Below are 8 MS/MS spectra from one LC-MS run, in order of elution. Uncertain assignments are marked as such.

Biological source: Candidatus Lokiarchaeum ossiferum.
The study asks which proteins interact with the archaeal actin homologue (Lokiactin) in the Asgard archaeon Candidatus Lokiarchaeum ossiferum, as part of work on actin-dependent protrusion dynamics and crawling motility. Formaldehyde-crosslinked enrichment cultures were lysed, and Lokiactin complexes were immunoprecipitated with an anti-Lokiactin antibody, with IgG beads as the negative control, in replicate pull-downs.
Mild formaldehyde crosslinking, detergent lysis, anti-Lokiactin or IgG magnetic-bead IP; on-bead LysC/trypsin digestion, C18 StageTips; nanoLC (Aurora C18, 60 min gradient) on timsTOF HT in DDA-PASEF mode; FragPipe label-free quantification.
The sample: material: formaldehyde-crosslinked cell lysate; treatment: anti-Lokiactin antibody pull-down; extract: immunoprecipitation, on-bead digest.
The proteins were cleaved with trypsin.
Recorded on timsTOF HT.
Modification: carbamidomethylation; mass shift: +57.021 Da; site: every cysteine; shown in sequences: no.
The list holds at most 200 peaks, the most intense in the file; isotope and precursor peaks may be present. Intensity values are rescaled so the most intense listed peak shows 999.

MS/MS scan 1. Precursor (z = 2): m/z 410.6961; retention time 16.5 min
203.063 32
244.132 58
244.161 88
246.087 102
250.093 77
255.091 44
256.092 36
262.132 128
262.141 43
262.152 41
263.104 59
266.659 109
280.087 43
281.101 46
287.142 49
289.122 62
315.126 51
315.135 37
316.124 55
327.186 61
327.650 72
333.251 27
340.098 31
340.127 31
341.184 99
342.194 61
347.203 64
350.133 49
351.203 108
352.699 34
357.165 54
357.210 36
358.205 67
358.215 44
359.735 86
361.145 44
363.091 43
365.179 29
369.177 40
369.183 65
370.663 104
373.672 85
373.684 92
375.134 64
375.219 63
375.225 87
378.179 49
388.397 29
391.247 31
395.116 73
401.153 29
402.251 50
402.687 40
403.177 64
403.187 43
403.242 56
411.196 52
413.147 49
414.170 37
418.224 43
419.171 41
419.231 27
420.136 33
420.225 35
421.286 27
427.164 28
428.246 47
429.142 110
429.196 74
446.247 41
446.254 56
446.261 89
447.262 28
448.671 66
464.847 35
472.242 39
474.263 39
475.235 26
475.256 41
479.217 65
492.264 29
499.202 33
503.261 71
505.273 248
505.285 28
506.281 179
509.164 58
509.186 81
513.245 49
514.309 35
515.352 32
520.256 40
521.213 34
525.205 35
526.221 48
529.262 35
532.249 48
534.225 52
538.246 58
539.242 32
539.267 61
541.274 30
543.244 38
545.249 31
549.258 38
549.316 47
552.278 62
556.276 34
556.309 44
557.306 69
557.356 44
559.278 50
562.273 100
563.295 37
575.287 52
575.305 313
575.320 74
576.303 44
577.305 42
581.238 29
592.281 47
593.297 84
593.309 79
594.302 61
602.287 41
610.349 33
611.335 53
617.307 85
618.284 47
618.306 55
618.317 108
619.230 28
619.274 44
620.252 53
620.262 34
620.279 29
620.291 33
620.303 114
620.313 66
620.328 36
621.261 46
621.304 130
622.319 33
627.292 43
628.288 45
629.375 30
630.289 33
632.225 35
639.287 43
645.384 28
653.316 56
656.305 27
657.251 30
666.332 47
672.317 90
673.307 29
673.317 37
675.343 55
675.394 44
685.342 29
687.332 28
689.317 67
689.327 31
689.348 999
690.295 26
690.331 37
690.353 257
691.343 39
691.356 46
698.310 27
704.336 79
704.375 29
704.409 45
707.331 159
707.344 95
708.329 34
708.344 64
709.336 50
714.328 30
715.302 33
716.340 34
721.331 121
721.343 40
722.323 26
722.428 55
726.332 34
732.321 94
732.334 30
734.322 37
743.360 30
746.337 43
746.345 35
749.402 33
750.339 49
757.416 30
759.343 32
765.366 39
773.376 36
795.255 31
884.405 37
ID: MNEAIDK - 60%
Annotation:
  262.141 y2 +DK
  375.225 y3 +I
  446.261 y4 +A
  575.305 y5 +E
  689.348 y6 +N
  246.087 b2 +MN
  375.134 b3 +E
  244.132 y2-H2O
  357.210 y3-H2O
  428.246 y4-H2O
  672.317 y6-NH3
  429.142 b4-NH3
  657.251 b6-NH3
  429.196 int(EAID)
  447.262 y4 iso1
  576.303 y5 iso1
  673.317 y6-NH3 iso1
  690.353 y6 iso1
  691.356 y6 iso2

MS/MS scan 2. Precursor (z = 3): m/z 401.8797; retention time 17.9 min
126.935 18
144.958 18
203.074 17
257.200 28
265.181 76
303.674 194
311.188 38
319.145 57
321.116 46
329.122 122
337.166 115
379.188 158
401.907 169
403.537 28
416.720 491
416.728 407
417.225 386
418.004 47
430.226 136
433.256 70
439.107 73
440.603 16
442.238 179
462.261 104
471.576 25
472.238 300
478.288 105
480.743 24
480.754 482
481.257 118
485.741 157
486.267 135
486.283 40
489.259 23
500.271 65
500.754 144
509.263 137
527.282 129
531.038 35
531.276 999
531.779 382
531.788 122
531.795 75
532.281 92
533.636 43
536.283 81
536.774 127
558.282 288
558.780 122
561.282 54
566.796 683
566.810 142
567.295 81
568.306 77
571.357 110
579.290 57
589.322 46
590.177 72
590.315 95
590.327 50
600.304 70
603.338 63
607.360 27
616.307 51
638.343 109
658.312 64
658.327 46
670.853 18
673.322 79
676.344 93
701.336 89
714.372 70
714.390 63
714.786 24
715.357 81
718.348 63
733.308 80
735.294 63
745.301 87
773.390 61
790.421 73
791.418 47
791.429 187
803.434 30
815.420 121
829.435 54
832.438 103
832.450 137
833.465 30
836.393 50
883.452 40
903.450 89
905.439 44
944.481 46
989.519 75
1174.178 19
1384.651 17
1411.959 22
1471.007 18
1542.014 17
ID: AATQPEQFRR - 98%
Formula: C51H82N18O16
Annotation:
  478.288 y3 +FRR
  303.674 y4++ +Q
  832.438 y6 +PE
  416.728 y6++
  480.754 y7++ +Q
  531.276 y8++ +T
  566.796 y9++ +A
  589.322 y4-NH3
  815.420 y6-NH3
  472.238 y7-NH3++
  558.282 y9-NH3++
  658.327 int(PEQFR)
  481.257 y7++ iso1
  531.779 y8++ iso1
  532.281 y8++ iso2
  558.780 y9-NH3++ iso1
  567.295 y9++ iso1

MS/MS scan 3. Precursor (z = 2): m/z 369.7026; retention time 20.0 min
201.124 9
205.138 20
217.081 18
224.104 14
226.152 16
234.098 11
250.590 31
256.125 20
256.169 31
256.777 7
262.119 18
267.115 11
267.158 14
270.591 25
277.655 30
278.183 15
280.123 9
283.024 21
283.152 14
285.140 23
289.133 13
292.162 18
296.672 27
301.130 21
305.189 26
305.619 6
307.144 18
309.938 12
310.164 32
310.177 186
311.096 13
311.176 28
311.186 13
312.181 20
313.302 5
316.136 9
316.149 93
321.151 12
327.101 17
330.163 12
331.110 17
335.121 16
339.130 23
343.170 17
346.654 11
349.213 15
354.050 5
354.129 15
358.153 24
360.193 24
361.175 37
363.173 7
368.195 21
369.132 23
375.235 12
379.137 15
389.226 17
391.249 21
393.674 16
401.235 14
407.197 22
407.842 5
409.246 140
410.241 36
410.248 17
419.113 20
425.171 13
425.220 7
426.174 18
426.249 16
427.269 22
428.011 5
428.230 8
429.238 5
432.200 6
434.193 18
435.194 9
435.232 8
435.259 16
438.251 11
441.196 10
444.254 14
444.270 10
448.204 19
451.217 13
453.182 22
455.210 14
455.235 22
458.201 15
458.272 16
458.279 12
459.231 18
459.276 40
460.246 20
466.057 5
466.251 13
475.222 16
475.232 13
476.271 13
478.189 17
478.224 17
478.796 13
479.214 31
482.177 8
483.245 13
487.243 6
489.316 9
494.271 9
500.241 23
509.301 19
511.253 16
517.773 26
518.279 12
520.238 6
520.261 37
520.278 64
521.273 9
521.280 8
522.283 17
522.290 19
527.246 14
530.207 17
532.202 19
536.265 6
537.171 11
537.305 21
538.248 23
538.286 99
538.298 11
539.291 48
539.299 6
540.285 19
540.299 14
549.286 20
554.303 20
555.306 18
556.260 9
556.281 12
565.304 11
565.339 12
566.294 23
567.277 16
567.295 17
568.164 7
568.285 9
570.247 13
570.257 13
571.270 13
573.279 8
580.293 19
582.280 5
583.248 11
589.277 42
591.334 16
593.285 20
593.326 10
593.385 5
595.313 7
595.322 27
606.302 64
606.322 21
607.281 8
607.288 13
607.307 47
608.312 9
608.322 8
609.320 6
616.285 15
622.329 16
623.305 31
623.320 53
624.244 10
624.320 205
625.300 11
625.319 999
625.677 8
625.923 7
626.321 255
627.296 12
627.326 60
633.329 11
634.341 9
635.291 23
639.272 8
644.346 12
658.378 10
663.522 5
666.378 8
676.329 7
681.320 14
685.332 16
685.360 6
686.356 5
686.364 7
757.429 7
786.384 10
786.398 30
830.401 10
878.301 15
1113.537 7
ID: unknown

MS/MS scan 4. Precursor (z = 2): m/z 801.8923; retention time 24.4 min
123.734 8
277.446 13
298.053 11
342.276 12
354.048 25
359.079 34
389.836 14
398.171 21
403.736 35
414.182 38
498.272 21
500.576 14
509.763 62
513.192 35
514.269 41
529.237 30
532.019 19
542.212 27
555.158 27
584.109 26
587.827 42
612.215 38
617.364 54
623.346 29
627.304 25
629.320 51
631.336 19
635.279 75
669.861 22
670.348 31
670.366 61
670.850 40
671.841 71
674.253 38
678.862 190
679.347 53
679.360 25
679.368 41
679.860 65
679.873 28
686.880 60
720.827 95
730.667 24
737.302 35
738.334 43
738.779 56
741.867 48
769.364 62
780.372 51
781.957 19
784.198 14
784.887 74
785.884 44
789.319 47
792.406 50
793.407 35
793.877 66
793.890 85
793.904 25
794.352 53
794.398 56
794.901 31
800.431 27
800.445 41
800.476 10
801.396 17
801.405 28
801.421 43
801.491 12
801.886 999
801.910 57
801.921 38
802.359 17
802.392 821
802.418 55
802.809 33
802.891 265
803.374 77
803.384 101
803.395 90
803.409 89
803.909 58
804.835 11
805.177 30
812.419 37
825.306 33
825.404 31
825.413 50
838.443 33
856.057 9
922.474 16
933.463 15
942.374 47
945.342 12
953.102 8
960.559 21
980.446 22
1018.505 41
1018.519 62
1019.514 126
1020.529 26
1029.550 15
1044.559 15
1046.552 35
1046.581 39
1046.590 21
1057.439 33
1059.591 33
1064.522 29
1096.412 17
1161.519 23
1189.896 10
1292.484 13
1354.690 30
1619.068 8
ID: none found

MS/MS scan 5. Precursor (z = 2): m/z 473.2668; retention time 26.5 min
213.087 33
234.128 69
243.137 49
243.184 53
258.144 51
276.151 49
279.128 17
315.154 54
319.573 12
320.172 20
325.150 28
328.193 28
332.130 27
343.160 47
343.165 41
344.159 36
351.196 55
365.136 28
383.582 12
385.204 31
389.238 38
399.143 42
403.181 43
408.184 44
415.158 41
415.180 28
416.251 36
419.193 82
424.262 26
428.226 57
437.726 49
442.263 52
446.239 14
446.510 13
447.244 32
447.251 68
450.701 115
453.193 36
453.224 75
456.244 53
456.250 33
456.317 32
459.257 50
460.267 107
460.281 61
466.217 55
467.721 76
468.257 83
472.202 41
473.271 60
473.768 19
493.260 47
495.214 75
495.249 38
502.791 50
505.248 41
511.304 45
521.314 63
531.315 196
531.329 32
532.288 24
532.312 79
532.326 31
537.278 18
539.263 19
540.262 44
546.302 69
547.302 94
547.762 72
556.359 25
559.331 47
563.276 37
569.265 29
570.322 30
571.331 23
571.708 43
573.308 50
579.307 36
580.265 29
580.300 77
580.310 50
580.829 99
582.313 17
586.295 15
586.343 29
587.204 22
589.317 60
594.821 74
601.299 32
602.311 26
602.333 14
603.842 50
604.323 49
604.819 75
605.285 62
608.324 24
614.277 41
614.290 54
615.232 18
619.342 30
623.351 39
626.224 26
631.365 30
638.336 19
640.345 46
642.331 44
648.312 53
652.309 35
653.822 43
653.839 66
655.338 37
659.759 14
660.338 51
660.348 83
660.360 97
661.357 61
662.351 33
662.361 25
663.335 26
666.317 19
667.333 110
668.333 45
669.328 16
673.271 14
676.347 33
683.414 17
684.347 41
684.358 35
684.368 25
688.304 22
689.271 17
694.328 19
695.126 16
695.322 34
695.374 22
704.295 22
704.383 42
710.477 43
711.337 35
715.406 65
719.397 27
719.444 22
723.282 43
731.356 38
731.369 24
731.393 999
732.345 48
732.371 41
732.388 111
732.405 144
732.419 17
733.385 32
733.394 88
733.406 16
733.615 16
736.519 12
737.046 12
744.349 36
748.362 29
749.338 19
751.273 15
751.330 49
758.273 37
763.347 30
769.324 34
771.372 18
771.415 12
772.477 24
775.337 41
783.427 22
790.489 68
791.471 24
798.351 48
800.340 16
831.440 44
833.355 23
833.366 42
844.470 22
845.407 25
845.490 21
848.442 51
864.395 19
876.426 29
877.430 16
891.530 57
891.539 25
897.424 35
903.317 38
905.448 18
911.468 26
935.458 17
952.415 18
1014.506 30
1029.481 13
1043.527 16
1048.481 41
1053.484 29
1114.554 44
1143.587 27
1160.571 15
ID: TLAEAAIEK - 95%
Formula: C41H72N10O15
Annotation:
  276.151 y2 +EK
  389.238 y3 +I
  460.281 y4 +A
  531.315 y5 +A
  660.360 y6 +E
  731.393 y7 +A
  844.470 y8 +L
  258.144 y2-H2O
  442.263 y4-H2O
  343.160 int(AEAA)
  661.357 y6 iso1
  662.361 y6 iso2

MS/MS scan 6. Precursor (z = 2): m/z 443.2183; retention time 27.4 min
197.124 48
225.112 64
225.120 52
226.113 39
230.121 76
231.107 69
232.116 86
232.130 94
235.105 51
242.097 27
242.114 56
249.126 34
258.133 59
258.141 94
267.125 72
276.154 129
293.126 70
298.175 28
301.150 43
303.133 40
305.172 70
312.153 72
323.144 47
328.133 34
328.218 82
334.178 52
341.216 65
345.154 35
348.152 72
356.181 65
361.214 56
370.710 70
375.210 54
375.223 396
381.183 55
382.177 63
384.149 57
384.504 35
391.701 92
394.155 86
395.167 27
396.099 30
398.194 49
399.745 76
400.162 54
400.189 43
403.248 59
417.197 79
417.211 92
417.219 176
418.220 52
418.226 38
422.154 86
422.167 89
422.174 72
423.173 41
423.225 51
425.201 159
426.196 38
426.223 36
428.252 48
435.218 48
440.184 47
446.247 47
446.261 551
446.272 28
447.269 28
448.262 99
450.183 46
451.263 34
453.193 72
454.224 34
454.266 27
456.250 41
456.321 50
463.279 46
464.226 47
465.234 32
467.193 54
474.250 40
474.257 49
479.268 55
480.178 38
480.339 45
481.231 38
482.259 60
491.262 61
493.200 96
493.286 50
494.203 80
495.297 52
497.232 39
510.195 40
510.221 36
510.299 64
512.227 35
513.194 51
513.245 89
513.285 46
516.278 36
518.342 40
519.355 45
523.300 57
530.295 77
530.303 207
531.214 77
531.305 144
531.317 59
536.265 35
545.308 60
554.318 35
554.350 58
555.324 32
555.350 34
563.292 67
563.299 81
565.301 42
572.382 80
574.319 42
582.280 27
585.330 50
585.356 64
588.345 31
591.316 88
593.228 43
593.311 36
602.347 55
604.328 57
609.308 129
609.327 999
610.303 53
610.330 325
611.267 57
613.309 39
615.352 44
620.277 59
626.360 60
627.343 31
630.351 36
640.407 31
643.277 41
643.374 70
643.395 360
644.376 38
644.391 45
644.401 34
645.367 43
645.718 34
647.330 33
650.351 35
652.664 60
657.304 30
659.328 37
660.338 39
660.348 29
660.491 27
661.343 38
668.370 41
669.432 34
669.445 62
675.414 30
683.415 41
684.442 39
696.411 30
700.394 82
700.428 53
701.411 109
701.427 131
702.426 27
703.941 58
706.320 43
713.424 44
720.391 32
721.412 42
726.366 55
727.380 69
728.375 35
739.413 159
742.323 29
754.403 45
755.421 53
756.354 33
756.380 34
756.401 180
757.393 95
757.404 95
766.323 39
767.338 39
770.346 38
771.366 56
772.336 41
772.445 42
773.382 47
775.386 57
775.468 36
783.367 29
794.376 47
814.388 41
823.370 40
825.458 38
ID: EFYAVEK - 85%
Formula: C42H60N8O13
Annotation:
  276.154 y2 +EK
  375.223 y3 +V
  446.261 y4 +A
  609.327 y5 +Y
  305.172 y5++
  756.401 y6 +F
  440.184 b3 +EFY
  258.141 y2-H2O
  428.252 y4-H2O
  591.316 y5-H2O
  422.174 b3-H2O
  493.200 b4-H2O
  249.126 a2
  334.178 int(YAV)
  382.177 int(FYA)
  423.173 b3-H2O iso1
  447.269 y4 iso1
  610.330 y5 iso1
  757.404 y6 iso1

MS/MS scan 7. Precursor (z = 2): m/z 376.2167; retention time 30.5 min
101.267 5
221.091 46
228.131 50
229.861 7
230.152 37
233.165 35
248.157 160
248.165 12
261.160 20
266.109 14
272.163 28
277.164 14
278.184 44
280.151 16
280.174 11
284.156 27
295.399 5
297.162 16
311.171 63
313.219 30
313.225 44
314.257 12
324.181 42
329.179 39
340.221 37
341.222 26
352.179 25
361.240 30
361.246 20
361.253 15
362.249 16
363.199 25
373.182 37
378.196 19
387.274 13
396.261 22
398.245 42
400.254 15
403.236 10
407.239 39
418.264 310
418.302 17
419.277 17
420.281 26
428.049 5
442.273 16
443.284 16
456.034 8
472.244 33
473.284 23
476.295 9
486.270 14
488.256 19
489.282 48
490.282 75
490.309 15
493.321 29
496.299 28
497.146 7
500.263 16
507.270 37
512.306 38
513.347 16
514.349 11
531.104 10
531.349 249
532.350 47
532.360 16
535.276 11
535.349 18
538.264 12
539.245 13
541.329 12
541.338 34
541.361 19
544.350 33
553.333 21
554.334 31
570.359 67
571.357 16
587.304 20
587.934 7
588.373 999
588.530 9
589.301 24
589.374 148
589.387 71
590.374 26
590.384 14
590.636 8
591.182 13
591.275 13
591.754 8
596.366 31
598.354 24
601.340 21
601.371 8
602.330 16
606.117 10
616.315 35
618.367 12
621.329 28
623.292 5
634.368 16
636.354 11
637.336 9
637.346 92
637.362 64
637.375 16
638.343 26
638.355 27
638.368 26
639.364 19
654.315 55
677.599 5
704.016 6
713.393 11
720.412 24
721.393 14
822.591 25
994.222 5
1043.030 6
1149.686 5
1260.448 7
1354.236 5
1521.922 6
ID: YGLGLTK - 85%
Formula: C35H58N8O10
Annotation:
  248.157 y2 +TK
  361.246 y3 +L
  418.264 y4 +G
  531.349 y5 +L
  588.373 y6 +G
  221.091 b2 +YG
  230.152 y2-H2O
  400.254 y4-H2O
  513.347 y5-H2O
  570.359 y6-H2O
  373.182 b4-H2O
  486.270 b5-H2O
  228.131 int(GLG)
  514.349 y5-H2O iso1
  532.350 y5 iso1
  571.357 y6-H2O iso1
  589.374 y6 iso1
  590.374 y6 iso2

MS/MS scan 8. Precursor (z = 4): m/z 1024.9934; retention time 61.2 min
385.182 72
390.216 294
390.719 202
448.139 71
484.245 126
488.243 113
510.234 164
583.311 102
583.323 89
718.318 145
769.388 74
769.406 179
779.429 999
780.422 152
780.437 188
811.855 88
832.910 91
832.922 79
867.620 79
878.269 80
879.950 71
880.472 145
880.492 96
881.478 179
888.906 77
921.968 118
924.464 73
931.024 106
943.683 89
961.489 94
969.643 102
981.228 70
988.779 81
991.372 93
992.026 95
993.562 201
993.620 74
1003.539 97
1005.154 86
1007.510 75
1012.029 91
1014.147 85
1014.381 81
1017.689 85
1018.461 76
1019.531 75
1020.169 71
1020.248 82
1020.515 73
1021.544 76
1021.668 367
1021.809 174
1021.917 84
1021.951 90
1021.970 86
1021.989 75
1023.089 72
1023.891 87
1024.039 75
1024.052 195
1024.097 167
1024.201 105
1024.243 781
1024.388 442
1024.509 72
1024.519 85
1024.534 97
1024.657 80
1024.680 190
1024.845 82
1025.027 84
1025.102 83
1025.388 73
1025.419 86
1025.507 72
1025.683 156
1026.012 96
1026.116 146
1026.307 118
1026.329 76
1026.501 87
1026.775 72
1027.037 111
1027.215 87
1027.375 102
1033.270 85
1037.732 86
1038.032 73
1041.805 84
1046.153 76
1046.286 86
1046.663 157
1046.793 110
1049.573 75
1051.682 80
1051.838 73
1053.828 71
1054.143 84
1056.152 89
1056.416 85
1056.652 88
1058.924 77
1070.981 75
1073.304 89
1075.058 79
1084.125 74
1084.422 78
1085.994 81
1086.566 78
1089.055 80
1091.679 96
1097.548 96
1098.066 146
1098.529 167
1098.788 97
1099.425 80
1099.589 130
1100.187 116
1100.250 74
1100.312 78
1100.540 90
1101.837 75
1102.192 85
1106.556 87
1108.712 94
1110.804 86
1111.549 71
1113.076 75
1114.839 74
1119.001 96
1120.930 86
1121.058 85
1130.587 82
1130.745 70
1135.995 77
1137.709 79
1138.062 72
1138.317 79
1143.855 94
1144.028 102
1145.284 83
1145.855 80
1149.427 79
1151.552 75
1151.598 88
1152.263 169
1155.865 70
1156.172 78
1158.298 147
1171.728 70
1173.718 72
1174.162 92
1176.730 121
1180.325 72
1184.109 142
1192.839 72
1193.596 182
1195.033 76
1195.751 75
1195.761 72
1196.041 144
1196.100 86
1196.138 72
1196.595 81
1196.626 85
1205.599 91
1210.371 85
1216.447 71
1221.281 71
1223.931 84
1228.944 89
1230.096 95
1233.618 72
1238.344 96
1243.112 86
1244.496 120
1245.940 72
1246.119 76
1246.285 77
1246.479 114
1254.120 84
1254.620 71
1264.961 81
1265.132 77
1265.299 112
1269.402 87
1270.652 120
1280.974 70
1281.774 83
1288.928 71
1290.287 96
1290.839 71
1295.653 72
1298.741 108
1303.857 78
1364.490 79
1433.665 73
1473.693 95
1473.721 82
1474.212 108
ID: unknown